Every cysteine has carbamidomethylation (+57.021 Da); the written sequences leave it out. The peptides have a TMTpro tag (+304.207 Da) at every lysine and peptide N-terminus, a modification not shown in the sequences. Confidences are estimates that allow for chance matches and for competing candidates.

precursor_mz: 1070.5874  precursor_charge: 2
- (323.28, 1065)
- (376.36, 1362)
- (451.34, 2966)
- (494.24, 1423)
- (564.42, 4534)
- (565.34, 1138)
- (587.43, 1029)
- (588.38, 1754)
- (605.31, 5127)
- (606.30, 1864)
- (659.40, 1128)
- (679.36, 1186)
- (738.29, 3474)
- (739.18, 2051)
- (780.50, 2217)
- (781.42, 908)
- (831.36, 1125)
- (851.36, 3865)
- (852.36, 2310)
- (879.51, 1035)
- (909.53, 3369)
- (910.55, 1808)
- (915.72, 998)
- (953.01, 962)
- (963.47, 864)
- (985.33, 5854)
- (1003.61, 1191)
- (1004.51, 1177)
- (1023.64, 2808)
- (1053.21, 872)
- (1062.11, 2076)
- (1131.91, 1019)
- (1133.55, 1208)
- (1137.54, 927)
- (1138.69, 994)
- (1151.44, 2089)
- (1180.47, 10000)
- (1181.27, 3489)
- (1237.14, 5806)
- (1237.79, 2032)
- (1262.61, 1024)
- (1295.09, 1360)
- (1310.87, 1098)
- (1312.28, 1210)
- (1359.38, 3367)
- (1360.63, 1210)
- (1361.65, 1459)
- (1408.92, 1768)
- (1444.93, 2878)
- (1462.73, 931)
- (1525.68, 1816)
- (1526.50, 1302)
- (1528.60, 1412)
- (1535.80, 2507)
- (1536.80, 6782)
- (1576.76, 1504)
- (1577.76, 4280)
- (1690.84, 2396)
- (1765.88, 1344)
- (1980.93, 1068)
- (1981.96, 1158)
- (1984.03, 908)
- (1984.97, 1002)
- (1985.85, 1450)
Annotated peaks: b1+ at 376.36, y1+ at 451.34, y2+ at 564.42, y2+ isotope at 565.34, b3-H2O+ at 587.43, b3-NH3+ at 588.38, b3+ at 605.31, b3+ isotope at 606.30, y3+ at 679.36, y4+ at 780.50, y4+ isotope at 781.42, b5+ at 831.36, y5+ at 879.51, b7+ at 1003.61, y7+ at 1137.54, b10+ at 1360.63, y11+ at 1535.80, b12+ at 1576.76
Sequence: ATQPETAEEVTDLK
Reliability: 0.99
Modified residues: only the fixed ones
Molecular formula: C80[13C]14H156N18[15N]4O33
Calculated mass: 2139.1556 Da
Intensity explained: 25%
Bonds covered: 9 of 13
Residues the ladder does not order: T2-Q3, P4-E5, T6-A7

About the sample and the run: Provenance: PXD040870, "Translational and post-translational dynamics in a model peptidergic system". Species: Rattus norvegicus. Experimental condition: strain: Sprague Dawley; material: supraoptic nucleus (neuronal cell bodies); group: treatments mixed within TMT plex: control and 48 h water deprivation; fraction: 12. Digestion was done with trypsin. Measured on Orbitrap Fusion Lumos (CID). The fragment scans are low resolution (about ±0.5 m/z).